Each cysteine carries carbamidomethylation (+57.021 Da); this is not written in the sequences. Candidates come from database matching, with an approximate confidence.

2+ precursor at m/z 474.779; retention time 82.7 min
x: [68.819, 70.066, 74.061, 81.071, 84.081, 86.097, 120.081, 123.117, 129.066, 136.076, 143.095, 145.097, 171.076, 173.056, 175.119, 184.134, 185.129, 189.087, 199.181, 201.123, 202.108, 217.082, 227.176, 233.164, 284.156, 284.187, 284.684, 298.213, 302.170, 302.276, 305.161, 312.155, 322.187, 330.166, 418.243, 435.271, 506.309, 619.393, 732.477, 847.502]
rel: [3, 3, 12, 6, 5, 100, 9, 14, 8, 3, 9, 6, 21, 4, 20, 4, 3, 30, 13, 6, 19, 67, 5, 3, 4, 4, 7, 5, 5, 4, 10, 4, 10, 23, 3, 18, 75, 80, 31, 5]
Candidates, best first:
- TDILALFR (prob. 0.99)
Calculated mass: 947.5440 Da
Explained intensity: 80%
Bonds covered: 7 of 7
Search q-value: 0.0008
Specificity: one end was not made by the enzyme
Interpreted peaks:
* 74.061 = a_1
* 86.097 = immonium L/I
* 120.081 = immonium F
* 175.119 = y_1
* 185.129 = int(LA)
* 189.087 = a_2
* 199.181 = int(IL-CO)
* 217.082 = b_2
* 227.176 = int(IL)
* 298.213 = int(ILA)
* 302.170 = a_3
* 305.161 = y_2-NH3
* 312.155 = b_3-H2O
* 322.187 = y_2
* 330.166 = b_3
* 418.243 = y_3-NH3
* 435.271 = y_3
* 506.309 = y_4
* 619.393 = y_5
* 732.477 = y_6
* 847.502 = y_7

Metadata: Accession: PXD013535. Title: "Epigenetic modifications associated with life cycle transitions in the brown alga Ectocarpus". Organism of origin: Ectocarpus siliculosus. Conditions of this sample: strain: Ec32; material: histones from isolated nuclei; extract: acid-extracted histones, SDS-PAGE gel band, protease digest. Proteolysis was carried out with trypsin. Fragmentation by HCD; spectra measured on Q Exactive HF-X.